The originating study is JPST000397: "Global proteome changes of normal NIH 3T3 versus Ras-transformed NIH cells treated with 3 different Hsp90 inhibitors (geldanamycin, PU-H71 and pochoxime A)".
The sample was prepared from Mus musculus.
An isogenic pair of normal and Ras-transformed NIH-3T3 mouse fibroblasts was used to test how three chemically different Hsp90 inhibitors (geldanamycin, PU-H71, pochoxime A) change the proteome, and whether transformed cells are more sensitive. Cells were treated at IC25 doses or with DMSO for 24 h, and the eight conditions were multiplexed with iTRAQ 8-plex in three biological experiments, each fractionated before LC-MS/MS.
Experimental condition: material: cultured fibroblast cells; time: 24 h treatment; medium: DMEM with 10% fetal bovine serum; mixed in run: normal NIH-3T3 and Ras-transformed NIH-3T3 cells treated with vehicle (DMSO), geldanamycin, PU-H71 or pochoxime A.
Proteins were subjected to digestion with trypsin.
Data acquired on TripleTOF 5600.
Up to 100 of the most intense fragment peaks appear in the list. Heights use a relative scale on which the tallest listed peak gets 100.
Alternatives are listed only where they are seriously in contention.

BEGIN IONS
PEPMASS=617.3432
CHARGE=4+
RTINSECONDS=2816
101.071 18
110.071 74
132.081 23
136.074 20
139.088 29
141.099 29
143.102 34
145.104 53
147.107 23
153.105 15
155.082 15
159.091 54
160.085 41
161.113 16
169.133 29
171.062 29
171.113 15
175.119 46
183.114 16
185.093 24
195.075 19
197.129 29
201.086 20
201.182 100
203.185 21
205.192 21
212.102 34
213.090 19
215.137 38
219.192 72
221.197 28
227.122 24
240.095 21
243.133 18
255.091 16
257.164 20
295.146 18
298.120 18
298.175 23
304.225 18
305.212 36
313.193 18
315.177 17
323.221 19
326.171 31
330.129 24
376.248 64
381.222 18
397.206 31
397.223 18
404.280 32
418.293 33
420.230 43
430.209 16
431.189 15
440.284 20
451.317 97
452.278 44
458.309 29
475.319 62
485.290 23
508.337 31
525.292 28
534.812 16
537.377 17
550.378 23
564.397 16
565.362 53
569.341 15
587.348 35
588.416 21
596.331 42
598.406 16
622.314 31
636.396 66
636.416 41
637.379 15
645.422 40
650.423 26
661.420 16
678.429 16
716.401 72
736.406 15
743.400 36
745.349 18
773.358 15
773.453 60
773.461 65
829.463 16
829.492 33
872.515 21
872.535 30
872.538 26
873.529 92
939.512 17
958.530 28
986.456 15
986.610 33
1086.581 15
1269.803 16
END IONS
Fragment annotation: y1 +R 175.119 | y4 +ALV 458.309 | y5 +E 587.348 | y6 +E 716.401 | y7 +I 829.492 | y8 +E 958.530 | y9 +Q 1086.581 | b1 +[iTRAQ8plex]-F 452.278 | b2 +I 565.362 | b3 +A 636.396 | b4 +H 773.461 | b5 +V 872.535 | b6++ +P 485.290 | y2-NH3 257.164 | y5-H2O 569.341 | a2 537.377 | int. EEA 330.129 | imm(Q) 101.071 | imm(H) 110.071 | intact tag 305.212
Candidate peptides:
* [iTRAQ8plex]-FIAHVPVPSQQEIEEALVR [99%]
Chemical formula: C105[13C]7H180N29[15N]O32
Calculated mass: 2465.3585 Da
Mass error: -6.0 ppm
Explained intensity: 24%
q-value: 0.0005
Protein's organism: Mus musculus
Residues whose order the peaks leave open: V7-Q10, A16-V18